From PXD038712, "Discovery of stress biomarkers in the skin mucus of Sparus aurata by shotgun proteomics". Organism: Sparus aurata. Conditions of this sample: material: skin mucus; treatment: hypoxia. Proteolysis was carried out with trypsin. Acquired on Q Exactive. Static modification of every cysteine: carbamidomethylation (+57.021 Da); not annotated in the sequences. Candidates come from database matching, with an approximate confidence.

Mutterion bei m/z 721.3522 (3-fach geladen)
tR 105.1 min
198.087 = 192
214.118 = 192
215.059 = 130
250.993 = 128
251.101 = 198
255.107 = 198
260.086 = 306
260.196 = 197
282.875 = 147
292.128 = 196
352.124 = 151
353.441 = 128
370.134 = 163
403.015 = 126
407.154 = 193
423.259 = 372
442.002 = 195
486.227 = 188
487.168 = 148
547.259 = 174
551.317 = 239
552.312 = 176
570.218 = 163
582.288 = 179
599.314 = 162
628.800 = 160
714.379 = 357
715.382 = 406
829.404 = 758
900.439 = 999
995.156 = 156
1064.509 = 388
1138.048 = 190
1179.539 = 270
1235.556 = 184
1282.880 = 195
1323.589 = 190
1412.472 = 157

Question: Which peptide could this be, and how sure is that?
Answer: VNGNTILGASGDYADYQYLK - near certain

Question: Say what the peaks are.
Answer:
214.118: b2
260.086: int. SGD
260.196: y2
292.128: int. YQ
407.154: int. DYQ
423.259: y3
486.227: b5
551.317: y4
570.218: int. DYQY
582.288: b6-NH3
599.314: b6
714.379: y5
829.404: y6
900.439: y7
1235.556: y10

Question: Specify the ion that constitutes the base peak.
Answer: m/z 900.439, ion y7, the last 7 residues (ADYQYLK), charge 1+.